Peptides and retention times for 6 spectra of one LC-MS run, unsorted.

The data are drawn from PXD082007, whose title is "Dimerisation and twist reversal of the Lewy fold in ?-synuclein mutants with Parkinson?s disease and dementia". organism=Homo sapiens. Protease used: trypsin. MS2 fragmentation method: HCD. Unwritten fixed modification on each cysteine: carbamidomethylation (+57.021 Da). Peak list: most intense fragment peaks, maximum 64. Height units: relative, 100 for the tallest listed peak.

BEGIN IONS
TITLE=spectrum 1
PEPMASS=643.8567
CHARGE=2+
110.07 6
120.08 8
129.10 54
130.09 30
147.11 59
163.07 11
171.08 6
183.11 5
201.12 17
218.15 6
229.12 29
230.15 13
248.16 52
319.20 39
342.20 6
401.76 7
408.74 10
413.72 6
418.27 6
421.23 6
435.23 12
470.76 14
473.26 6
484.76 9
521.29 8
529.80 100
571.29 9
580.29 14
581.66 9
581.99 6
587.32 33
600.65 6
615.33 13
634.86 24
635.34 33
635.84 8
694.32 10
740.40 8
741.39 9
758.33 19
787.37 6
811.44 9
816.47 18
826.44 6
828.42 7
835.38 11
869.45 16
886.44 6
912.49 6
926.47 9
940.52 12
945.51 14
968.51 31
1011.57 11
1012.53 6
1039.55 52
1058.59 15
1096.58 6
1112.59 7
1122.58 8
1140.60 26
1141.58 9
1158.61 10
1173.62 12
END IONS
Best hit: IDLENRQVATK (99%)
Assigned peaks: y1 = 147.11, y2 = 248.16, y3 = 319.20, y4 = 418.27, y7 = 816.47, y7++ = 408.74, y8 = 945.51, y8++ = 473.26, y9 = 1058.59, y9++ = 529.80, y10 = 1173.62, y10++ = 587.32, b2 = 229.12, b3 = 342.20, b6 = 741.39, b7 = 869.45, b7++ = 435.23, b8 = 968.51, b8++ = 484.76, b9 = 1039.55, b10 = 1140.60, y1-H2O = 129.10, y1-NH3 = 130.09, y2-H2O = 230.15, y9-NH3++ = 521.29, b10-H2O = 1122.58, a2 = 201.12, a8 = 940.52, p-H2O++ = 634.86, p-NH3++ = 635.34
Eluted at 38.8 min

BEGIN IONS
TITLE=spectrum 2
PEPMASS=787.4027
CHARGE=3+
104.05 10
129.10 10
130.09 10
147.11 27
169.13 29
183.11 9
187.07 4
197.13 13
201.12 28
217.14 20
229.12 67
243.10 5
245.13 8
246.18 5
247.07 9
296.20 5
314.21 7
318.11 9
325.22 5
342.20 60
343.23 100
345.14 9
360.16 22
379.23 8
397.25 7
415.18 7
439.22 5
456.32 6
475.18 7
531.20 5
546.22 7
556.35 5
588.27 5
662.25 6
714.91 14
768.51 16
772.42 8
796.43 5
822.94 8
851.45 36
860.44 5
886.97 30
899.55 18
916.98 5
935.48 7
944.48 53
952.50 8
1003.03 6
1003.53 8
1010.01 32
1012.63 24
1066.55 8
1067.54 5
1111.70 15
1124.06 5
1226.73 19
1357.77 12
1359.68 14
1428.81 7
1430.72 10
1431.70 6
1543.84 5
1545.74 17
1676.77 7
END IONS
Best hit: LDLMDAGTDAMDVLMGRVIPVK (99%)
Assigned peaks: y1 = 147.11, y2 = 246.18, y3 = 343.23, y4 = 456.32, y7 = 768.51, y8 = 899.55, y9 = 1012.63, y10 = 1111.70, y10++ = 556.35, y11 = 1226.73, y12 = 1357.77, y13 = 1428.81, y13++ = 714.91, y14 = 1543.84, y14++ = 772.42, y15++ = 822.94, y16++ = 851.45, y17++ = 886.97, y18++ = 944.48, y19++ = 1010.01, y20++ = 1066.55, y21++ = 1124.06, b2 = 229.12, b3 = 342.20, b5 = 588.27, y1-H2O = 129.10, y1-NH3 = 130.09, y3-H2O = 325.22, y18-H2O++ = 935.48, a2 = 201.12, a3 = 314.21, int. PV-CO = 169.13, int. DA = 187.07, int. PV = 197.13, int. LM-CO = 217.14, int. LM = 245.13, int. MD = 247.07, int. MDA = 318.11, int. DAGT = 345.14, int. DLM = 360.16, int. DLMD = 475.18, M immonium = 104.05
Eluted at 149.1 min

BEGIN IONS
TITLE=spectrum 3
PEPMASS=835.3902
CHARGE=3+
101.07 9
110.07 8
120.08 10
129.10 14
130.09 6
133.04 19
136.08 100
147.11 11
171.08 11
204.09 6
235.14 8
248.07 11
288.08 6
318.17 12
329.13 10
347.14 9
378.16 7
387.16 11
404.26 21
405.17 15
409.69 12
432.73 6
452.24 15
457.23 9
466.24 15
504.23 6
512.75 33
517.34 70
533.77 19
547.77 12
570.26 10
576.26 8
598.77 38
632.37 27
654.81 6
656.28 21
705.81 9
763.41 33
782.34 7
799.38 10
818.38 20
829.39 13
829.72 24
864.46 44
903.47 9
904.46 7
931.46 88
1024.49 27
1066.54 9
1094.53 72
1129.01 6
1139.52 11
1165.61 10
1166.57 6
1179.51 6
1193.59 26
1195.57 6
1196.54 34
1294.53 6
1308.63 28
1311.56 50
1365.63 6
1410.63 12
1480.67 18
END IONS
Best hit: CSVIRDSLYVDGDCTMDIRTK (99%)
Assigned peaks: y1 = 147.11, y3 = 404.26, y4 = 517.34, y5 = 632.37, y6 = 763.41, y7 = 864.46, y7++ = 432.73, y8 = 1024.49, y8++ = 512.75, y9 = 1139.52, y9++ = 570.26, y10 = 1196.54, y10++ = 598.77, y11 = 1311.56, y11++ = 656.28, y12 = 1410.63, b2 = 248.07, b3 = 347.14, b7 = 818.38, b7++ = 409.69, b8 = 931.46, b8++ = 466.24, b9 = 1094.53, b9++ = 547.77, b10 = 1193.59, b11 = 1308.63, b11++ = 654.81, b13 = 1480.67, b19++ = 1129.01, y1-H2O = 129.10, y1-NH3 = 130.09, y8-NH3++ = 504.23, y11-NH3 = 1294.53, b3-H2O = 329.13, b8-H2O++ = 457.23, a1 = 133.04, a8 = 903.47, a9 = 1066.54, p-H2O+++ = 829.39, p-NH3+++ = 829.72, int. DGD = 288.08, int. YVD = 378.16, Y immonium = 136.08
Eluted at 114.6 min

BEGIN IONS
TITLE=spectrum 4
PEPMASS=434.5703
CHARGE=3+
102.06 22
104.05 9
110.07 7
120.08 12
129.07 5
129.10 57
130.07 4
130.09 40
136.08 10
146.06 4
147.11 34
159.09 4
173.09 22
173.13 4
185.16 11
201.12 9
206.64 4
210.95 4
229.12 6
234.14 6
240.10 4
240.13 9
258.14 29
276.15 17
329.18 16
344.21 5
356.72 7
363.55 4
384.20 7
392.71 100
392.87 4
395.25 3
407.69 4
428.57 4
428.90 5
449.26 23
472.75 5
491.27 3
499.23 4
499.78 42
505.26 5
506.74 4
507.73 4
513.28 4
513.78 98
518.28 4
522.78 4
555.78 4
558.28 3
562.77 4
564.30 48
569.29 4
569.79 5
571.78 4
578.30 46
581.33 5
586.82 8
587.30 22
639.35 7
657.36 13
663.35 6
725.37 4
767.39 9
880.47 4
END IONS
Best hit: RVRWADLEEK (99%)
Assigned peaks: y1 = 147.11, y2 = 276.15, y4 = 518.28, b3++ = 206.64, b6++ = 392.71, b7++ = 449.26, b8++ = 513.78, b9++ = 578.30, y1-H2O = 129.10, y1-NH3 = 130.09, y2-H2O = 258.14, y9-H2O++ = 564.30, b2-NH3++ = 120.08, b3-NH3 = 395.25, b4-NH3 = 581.33, b6-NH3 = 767.39, b6-NH3++ = 384.20, b7-NH3 = 880.47, b8-NH3++ = 505.26, b9-H2O++ = 569.29, b9-NH3++ = 569.79, p-H2O+++ = 428.57, p-NH3+++ = 428.90, int. DL-CO = 201.12, int. DL = 229.12, E immonium = 102.06, W immonium = 159.09
Eluted at 55.9 min

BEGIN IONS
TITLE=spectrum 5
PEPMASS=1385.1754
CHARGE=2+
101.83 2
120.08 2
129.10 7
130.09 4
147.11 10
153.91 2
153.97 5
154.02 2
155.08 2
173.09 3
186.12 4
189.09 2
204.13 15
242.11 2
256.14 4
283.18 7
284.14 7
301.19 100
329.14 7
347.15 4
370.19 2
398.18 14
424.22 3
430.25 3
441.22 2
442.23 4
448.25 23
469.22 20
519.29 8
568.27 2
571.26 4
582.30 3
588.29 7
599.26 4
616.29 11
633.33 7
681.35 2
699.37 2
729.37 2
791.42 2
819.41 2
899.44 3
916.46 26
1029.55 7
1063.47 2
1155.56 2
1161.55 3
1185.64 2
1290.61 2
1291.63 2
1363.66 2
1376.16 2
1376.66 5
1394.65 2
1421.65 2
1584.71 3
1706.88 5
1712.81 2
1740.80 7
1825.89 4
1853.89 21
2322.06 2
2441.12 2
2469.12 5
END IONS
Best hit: TSASIGSLCADARMYGVLPWNAFPGK (99%)
Assigned peaks: y1 = 147.11, y2 = 204.13, y3 = 301.19, y4 = 448.25, y5 = 519.29, y6 = 633.33, y7 = 819.41, y8 = 916.46, y9 = 1029.55, y11 = 1185.64, y15 = 1706.88, y21++ = 1155.56, b2 = 189.09, b4 = 347.15, b11 = 1063.47, b13 = 1290.61, b14 = 1421.65, b15 = 1584.71, b17 = 1740.80, b18 = 1853.89, b22++ = 1161.55, y1-H2O = 129.10, y1-NH3 = 130.09, y2-H2O = 186.12, y3-H2O = 283.18, y4-H2O = 430.25, y8-NH3 = 899.44, b3-H2O = 242.11, b4-H2O = 329.14, b5-H2O = 442.23, b8-H2O = 699.37, a17 = 1712.81, a18 = 1825.89, p-H2O++ = 1376.16, p-NH3++ = 1376.66, int. PG = 155.08, int. PW-CO = 256.14, int. PW = 284.14, int. PWN = 398.18, int. PWNA = 469.22, int. PWNAF = 616.29, F immonium = 120.08
Eluted at 147.7 min

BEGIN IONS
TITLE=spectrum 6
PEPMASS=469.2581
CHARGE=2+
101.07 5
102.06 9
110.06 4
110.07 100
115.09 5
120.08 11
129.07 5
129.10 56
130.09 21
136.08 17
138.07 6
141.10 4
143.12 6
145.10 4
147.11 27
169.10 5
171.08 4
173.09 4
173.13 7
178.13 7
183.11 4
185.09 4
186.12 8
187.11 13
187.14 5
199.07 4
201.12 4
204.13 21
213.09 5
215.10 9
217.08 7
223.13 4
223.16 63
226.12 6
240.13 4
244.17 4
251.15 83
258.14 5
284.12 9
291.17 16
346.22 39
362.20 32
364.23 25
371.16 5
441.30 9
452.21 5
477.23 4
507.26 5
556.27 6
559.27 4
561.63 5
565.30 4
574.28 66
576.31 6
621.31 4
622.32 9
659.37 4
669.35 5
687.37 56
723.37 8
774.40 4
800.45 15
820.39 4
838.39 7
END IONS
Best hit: HLIPDASGK (99%)
Assigned peaks: y1 = 147.11, y2 = 204.13, y3 = 291.17, y4 = 362.20, y5 = 477.23, y6 = 574.28, y7 = 687.37, y8 = 800.45, b2 = 251.15, b3 = 364.23, b5 = 576.31, y1-H2O = 129.10, y1-NH3 = 130.09, y2-H2O = 186.12, y2-NH3 = 187.11, y4-NH3++ = 173.09, y6-H2O = 556.27, b3-H2O = 346.22, a2 = 223.16, int. PD-CO = 185.09, int. PD = 213.09, int. PDA = 284.12, int. PDAS = 371.16, H immonium = 110.07
Eluted at 29.2 min